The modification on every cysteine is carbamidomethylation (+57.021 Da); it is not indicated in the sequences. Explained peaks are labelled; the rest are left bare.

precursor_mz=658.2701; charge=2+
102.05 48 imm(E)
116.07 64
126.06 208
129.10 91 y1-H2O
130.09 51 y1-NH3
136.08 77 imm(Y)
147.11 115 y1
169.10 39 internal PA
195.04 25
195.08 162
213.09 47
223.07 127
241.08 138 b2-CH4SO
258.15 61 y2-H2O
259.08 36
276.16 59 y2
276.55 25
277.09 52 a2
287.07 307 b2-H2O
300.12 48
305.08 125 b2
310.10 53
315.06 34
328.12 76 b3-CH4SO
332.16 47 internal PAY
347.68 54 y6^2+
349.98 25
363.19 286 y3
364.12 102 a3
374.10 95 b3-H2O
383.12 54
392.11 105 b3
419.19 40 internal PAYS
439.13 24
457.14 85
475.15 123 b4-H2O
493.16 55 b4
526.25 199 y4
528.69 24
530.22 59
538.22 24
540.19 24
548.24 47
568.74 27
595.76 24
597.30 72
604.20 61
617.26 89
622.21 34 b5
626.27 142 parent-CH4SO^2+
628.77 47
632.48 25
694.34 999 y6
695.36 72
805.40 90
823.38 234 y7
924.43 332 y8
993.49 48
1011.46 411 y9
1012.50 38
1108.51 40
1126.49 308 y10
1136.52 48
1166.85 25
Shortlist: {"(+42.01)-M(+15.99)DSTEPAYSEK": "99%"}
Calculated mass: 1314.5286 Da | Share of listed intensity explained: 72% | Cleavages seen: 9 of 10 | Protein: Elongation factor 1-alpha 2 (EEF1A2, Q05639) | Location: 155-165 | Protein's organism: Homo sapiens | Residues the ladder does not order: P6-A7

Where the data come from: The sample was obtained from Homo sapiens. The digest was prepared with trypsin. The fragmentation method was HCD.